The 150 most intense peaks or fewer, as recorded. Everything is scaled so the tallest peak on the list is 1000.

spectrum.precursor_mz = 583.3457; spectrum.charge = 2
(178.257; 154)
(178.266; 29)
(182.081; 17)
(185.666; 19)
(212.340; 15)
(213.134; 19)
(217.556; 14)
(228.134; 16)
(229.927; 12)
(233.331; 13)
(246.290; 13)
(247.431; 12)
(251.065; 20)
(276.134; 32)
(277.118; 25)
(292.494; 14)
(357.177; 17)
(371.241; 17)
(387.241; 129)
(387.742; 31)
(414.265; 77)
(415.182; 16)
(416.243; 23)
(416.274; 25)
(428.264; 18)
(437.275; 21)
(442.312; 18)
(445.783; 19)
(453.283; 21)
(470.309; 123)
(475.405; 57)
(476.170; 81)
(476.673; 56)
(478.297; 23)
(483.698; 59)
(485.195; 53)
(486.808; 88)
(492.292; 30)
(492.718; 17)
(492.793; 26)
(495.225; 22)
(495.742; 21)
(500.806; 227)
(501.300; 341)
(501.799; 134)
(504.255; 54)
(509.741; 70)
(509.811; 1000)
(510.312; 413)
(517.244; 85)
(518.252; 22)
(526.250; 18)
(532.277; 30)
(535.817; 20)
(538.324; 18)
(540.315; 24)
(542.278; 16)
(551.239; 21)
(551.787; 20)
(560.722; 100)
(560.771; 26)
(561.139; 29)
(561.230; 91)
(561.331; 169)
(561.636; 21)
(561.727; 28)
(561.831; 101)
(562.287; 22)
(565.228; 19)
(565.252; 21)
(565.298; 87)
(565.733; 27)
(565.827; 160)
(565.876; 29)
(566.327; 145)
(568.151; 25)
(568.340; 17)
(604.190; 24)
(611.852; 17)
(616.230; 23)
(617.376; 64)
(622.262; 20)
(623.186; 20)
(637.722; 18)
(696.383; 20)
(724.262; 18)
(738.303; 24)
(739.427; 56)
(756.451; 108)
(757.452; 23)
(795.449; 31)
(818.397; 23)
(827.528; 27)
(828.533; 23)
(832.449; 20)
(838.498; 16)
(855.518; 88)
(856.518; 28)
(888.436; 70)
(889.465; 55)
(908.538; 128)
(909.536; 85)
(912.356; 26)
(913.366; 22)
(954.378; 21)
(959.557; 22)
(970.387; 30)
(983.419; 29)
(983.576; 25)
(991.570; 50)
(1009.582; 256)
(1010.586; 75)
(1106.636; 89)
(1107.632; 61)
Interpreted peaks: 696.383 is y5 | 795.449 is y6 +V | 908.538 is y7 +L | 1009.582 is y8 +T | 371.241 is b3 +RTL | 470.309 is b4 +V | 617.376 is b5 +F | 387.241 is b6^2+ +R | 500.806 is b8^2+ +VQ | 276.134 is y2-H2O | 277.118 is y2-NH3 | 991.570 is y8-H2O | 453.283 is b4-NH3 | 756.451 is b6-NH3 | 855.518 is b7-NH3 | 428.264 is b7-NH3^2+ | 983.576 is b8-NH3 | 492.292 is b8-NH3^2+ | 442.312 is a4 | 387.742 is b6^2+ isotope | 492.793 is b8-NH3^2+ isotope | 757.452 is b6-NH3 isotope | 856.518 is b7-NH3 isotope | 909.536 is y7 isotope | 1010.586 is y8 isotope
Proposed peptide: RTLVFRVQF
Est. probability: 99%
Mods: none
Molecular formula: C55H88N16O12
Mass error: +0.1 ppm
Share of listed intensity explained: 24%
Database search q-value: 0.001
From protein: Tensin-2 (TNS2, Q63HR2)
Position in protein: 378-386
Organism: Homo sapiens
Observed mass: 1164.677 Da
Stretches of unproven order: V7-Q8

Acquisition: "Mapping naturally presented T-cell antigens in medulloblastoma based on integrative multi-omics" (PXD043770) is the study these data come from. Species of origin: Homo sapiens. Experimental condition: material: brain tumor tissue; clinical group: medulloblastoma; extract: HLA class I immunoprecipitation (W6/32). The samples were not digested with a protease. Instrument = Orbitrap Fusion Lumos; fragmentation = CID.